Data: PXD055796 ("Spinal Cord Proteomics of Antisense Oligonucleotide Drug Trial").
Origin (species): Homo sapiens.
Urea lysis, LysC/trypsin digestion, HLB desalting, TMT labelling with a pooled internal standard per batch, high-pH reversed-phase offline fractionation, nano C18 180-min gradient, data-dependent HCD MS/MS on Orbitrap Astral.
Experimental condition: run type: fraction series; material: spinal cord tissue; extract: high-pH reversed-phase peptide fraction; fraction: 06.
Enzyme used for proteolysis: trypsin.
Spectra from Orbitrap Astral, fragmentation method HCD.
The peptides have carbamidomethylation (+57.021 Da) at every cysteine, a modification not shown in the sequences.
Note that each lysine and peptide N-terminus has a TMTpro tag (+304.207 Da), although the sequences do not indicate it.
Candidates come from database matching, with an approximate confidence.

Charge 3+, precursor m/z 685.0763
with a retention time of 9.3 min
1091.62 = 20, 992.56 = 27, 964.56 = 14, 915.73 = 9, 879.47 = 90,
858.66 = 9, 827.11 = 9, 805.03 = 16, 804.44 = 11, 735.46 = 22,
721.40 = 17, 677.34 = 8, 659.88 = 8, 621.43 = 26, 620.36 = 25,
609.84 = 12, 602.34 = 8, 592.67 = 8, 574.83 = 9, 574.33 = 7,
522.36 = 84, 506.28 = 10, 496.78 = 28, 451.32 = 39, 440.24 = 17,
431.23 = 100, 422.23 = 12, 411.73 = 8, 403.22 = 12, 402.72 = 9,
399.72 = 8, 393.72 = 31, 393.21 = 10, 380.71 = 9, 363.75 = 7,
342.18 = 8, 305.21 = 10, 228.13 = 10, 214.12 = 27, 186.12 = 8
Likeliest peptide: DTVTTGLVGAVNVAK (very high)
Modified residues: only the fixed ones
Monoisotopic mass: 2052.2076 Da
Precursor mass error: -0.3 ppm
Intensity explained: 56%
Protein: Perilipin-4 (PLIN4, Q96Q06)
Protein positions: 599-613
Protein's organism: Homo sapiens
Precursor neutral mass: 2052.207 Da
Residues whose order the peaks leave open: D1-V3, T5-G6, G9-V11
Assignments:
1091.62 = 20 = b(8), 992.56 = 27 = b(7), 964.56 = 14 = a(7), 915.73 = 9 = ?, 879.47 = 90 = b(6),
858.66 = 9 = ?, 827.11 = 9 = ?, 805.03 = 16 = ?, 804.44 = 11 = b(5)-H2O, 735.46 = 22 = y(4),
721.40 = 17 = b(4), 677.34 = 8 = ?, 659.88 = 8 = ?, 621.43 = 26 = y(3), 620.36 = 25 = b(3),
609.84 = 12 = ?, 602.34 = 8 = b(3)-H2O, 592.67 = 8 = ?, 574.83 = 9 = ?, 574.33 = 7 = ?,
522.36 = 84 = y(2), 506.28 = 10 = ?, 496.78 = 28 = ?, 451.32 = 39 = y(1), 440.24 = 17 = ?,
431.23 = 100 = ?, 422.23 = 12 = ?, 411.73 = 8 = ?, 403.22 = 12 = ?, 402.72 = 9 = ?,
399.72 = 8 = ?, 393.72 = 31 = ?, 393.21 = 10 = ?, 380.71 = 9 = ?, 363.75 = 7 = ?,
342.18 = 8 = int. GAVN, 305.21 = 10 = whole tag, 228.13 = 10 = int. VGA, 214.12 = 27 = int. VN, 186.12 = 8 = int. VN-CO